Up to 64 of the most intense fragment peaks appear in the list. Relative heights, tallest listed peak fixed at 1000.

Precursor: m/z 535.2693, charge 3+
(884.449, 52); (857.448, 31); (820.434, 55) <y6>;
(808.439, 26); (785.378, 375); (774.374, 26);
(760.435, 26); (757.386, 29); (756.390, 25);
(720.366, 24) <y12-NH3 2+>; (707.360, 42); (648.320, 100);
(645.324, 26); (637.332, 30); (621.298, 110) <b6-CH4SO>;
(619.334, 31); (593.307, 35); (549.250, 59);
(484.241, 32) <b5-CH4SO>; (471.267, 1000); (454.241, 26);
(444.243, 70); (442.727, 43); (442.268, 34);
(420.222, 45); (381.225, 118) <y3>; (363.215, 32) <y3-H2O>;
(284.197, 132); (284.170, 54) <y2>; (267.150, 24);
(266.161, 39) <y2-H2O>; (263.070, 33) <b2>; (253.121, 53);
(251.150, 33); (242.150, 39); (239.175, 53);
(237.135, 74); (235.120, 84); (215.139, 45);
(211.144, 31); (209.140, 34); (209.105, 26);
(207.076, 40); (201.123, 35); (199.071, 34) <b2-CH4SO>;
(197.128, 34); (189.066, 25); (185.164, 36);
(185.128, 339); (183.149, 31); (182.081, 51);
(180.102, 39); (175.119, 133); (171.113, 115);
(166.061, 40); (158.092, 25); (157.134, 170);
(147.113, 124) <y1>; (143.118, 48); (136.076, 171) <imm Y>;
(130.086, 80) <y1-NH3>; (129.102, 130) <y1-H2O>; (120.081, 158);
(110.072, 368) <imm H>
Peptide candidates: {"M(ox)DTLAHVLYYPHK": "85%"}
Modifications: oxidation on M1 | Chemical formula: C74H110N18O20S | Error: -0.2 ppm | Matched intensity: 26% | Bond coverage: 5 of 12 | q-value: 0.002 | Precursor neutral mass: 1602.786 Da | Order not shown by the fragments: M1-D2, T3-V7, L8-Y10

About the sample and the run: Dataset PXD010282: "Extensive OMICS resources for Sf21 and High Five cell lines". Species listed for the study: Spodoptera frugiperda and Trichoplusia ni. Experimental condition: strain: Sf21; material: cells; extract: tryptic peptides, high pH reversed-phase prefractionated; method: MaxQuant Andromeda peak list, HCD FTMS. The protease used was trypsin. Note that fragments of known charge are reported as if singly charged.